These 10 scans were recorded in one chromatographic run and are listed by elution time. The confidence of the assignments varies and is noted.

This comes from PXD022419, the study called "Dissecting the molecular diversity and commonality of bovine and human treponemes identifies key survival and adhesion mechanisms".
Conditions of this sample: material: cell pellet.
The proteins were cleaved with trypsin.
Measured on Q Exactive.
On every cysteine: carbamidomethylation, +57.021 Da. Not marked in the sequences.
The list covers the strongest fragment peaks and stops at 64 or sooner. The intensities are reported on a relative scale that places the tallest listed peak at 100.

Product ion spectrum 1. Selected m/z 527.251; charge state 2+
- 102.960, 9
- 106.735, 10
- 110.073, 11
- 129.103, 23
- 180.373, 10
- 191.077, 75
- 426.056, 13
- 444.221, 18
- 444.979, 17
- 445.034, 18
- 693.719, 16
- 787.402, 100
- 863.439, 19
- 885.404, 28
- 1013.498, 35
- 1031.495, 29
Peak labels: none
Proposed peptide: unknown

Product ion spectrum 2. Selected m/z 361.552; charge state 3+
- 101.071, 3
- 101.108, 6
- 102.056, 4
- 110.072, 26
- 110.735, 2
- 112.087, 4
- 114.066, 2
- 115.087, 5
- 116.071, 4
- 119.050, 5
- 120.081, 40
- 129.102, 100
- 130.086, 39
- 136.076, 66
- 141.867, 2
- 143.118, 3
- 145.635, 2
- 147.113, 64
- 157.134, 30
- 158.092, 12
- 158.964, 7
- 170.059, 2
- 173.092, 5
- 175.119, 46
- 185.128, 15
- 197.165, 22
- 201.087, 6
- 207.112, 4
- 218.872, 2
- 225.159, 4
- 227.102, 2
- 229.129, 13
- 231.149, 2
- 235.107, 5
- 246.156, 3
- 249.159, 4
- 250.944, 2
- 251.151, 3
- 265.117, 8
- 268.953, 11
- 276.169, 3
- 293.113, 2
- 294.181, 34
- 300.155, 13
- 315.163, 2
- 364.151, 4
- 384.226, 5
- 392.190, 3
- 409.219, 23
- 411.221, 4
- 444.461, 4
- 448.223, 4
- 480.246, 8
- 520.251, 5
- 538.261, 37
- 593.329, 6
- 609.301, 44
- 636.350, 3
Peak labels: none
Proposed peptide: unassigned

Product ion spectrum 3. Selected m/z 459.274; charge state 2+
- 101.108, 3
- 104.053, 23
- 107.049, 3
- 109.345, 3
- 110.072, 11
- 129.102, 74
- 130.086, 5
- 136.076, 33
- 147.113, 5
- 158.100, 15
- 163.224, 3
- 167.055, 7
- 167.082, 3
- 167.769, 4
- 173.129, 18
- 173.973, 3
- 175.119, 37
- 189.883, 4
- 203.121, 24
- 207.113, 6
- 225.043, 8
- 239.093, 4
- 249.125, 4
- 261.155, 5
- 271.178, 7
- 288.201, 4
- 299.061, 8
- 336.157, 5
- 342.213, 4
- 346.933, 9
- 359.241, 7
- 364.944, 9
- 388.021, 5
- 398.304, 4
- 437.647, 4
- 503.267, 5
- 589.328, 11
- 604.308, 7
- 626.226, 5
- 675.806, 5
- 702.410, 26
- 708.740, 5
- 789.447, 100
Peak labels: y1 +R (175.119); y2 +I (288.201); y3 +A (359.241); y5 +TE (589.328); y6 +L (702.410); y7 +S (789.447); y2-NH3 (271.178); y3-NH3 (342.213); a1 (101.108)
Proposed peptide: KSLTEAIR
Est. probability: 0.98
Chemical formula: C39H72N12O13
Cleavages seen: 6 of 7
From protein: ATP synthase, subunit F (FUT82_06430, A0A0B7GTD7)

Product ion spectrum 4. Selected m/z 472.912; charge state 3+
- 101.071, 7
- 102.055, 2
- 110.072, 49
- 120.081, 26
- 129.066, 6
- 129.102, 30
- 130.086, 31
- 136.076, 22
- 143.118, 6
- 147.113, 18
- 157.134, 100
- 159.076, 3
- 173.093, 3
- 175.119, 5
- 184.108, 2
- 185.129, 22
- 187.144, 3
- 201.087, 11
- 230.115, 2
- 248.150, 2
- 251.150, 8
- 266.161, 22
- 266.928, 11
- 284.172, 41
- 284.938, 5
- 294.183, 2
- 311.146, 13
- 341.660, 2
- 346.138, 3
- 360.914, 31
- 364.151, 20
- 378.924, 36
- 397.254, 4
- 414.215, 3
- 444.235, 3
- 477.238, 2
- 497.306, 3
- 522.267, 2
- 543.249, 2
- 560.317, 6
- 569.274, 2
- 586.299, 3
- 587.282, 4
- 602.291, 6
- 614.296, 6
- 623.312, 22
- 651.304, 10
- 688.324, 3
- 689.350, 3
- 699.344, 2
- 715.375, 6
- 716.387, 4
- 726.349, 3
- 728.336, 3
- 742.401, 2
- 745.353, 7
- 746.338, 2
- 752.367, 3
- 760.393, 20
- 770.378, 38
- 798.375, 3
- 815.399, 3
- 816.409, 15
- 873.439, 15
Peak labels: y1 +K (147.113); b6 (602.291); b7 +I (715.375); b9 +SA (873.439); y1-H2O (129.102); y1-NH3 (130.086); a2 (187.144); imm. F (120.081); imm. Y (136.076)
Proposed peptide: TIAANMISAYFSK
Est. probability: 0.20
Alternative assignments: ISAHKQEGANSFK, 0.05; something else, 0.75
Different peptides fit this precursor.

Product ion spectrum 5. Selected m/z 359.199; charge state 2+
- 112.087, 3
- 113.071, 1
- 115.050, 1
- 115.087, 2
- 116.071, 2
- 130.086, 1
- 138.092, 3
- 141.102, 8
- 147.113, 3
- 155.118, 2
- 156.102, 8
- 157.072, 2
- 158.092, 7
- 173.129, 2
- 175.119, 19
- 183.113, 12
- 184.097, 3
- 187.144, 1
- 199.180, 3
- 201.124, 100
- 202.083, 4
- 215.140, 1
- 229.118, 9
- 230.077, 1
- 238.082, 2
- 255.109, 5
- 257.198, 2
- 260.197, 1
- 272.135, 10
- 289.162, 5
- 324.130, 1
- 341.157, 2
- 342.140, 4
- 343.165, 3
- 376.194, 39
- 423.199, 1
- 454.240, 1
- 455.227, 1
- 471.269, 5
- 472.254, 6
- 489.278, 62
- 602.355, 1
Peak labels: none
Proposed peptide: unassigned

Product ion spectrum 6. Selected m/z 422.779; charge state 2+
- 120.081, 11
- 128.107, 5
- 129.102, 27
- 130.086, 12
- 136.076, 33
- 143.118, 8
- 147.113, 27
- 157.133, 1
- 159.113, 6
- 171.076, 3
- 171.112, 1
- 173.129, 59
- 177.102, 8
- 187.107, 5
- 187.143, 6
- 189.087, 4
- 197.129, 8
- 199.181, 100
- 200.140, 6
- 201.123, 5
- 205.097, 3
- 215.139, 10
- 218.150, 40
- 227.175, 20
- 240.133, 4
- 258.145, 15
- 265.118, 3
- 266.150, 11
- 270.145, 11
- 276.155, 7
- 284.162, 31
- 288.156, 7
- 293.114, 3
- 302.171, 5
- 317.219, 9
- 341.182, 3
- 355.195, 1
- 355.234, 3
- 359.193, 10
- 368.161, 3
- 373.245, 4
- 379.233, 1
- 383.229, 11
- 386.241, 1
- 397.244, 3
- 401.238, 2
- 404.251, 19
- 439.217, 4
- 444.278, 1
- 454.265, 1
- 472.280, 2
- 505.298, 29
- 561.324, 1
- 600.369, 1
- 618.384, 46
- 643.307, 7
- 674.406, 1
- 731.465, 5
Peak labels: y1 +K (147.113); y2 +A (218.150); y3 +V (317.219); y4 +S (404.251); y5 +T (505.298); y6 +I (618.384); y7 +I (731.465); b2 +LI (227.175); y1-H2O (129.102); y1-NH3 (130.086); y2-H2O (200.140); y2-NH3 (201.123); y4-H2O (386.241); y6-H2O (600.369); a2 (199.181); internal VA-CO (143.118); internal SV-CO (159.113); internal TS-H2O (171.076); internal VA (171.112); internal SV (187.107); internal IT-CO (187.143); internal TS (189.087); internal IT-H2O (197.129); internal IT (215.139); internal SVA-H2O (240.133); internal SVA (258.145); internal TSV-H2O (270.145); internal ITS-H2O (284.162); internal TSV (288.156); internal ITS (302.171); internal TSVA (359.193); internal ITSV (401.238)
Proposed peptide: LIITSVAK
Est. probability: 0.99
Chemical formula: C39H73N9O11
Cleavages seen: 7 of 7
From protein: Beta sliding clamp (dnaN, A0A0B7GV75)

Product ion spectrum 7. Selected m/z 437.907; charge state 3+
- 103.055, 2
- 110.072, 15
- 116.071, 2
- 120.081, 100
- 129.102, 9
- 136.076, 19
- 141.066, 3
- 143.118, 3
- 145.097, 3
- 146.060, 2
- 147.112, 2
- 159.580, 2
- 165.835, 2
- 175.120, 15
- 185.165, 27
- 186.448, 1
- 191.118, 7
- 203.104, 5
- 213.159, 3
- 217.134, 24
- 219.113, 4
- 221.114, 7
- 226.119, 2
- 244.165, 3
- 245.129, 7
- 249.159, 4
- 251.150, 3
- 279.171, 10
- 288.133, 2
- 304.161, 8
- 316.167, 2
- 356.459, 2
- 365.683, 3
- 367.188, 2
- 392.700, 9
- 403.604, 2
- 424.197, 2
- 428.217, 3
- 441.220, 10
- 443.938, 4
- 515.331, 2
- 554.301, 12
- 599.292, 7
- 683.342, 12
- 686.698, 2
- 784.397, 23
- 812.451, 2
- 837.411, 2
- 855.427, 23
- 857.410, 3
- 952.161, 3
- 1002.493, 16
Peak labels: none
Proposed peptide: no reliable match

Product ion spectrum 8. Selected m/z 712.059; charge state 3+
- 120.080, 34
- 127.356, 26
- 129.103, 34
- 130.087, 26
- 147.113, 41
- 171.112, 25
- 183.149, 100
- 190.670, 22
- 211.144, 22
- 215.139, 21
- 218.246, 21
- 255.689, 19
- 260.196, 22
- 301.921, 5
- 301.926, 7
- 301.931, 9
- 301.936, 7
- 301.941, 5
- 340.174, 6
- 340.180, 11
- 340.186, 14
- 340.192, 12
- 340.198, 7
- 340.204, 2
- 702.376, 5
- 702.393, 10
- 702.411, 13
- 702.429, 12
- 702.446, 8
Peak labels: none
Proposed peptide: unknown

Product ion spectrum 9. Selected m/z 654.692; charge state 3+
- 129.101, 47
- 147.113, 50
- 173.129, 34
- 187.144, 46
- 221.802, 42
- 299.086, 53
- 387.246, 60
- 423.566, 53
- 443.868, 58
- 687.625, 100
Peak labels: none
Proposed peptide: unknown

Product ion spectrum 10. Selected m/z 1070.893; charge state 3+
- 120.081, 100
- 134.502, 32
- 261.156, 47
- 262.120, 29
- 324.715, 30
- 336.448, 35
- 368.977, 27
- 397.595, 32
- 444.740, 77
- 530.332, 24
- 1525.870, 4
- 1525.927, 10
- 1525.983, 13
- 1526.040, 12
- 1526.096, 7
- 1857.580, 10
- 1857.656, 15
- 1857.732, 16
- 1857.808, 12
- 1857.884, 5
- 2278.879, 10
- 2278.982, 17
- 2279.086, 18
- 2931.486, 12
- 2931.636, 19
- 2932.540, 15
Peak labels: none
Proposed peptide: unidentified